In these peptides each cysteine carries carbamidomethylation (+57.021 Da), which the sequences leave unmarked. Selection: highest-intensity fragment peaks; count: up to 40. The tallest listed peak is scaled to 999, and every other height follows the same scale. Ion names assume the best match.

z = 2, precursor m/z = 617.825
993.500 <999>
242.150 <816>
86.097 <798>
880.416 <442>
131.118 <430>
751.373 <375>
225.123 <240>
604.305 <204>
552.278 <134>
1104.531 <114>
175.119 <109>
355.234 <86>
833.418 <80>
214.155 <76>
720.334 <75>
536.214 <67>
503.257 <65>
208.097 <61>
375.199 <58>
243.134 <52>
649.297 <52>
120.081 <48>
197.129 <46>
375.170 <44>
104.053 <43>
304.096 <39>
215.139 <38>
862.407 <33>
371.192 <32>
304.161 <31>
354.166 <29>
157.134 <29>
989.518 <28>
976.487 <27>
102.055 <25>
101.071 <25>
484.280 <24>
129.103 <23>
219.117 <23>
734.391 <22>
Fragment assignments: 175.119 = y1+, 304.161 = y2+, 375.199 = y3+, 503.257 = y4+, 604.305 = y5+, 751.373 = y6+, 880.416 = y7+, 993.500 = y8+, 242.150 = b2+, 355.234 = b3+, 484.280 = b4+, 862.407 = y7-H2O+, 1104.531 = y9-NH3+, 552.278 = y9-H2O++, 225.123 = b2-NH3+, 214.155 = a2+, 215.139 = int. LE-CO, 243.134 = int. LE, 371.192 = int. QLE, 86.097 = immonium L/I, 101.071 = immonium Q, 102.055 = immonium E, 120.081 = immonium F
Leading candidate: LQLEFTQAER, 0.99
Modifications: none
Chemical formula: C54H87N15O18
Calculated mass: 1233.6354 Da
Matched intensity: 81%
Bond coverage: 8 of 9
Species: Synechocystis sp.
Neutral mass: 1233.635 Da
Probable second peptide in the scan: MDGVLAIGGCDK (2+), giving 304.096 = b3+, 536.214 = y5+, 649.297 = y6+, 720.334 = y7+, 833.418 = y8+

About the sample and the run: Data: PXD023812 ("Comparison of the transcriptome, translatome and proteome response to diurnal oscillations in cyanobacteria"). The origin of the sample is Synechocystis sp. PCC 6803 substr. GT-I. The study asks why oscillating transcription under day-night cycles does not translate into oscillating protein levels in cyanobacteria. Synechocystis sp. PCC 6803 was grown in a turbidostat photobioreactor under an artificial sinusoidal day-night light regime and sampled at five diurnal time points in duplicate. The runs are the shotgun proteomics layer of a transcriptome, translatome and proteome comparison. Sample conditions: strain: PCC 6803 substrain GT-I; material: cells; medium: BG-11; setting: turbidostat photobioreactor, artificial day-night light regime, 7% CO2. The protease used was trypsin. The peptide ions were fragmented by HCD; the mass spectrometer was Q Exactive HF.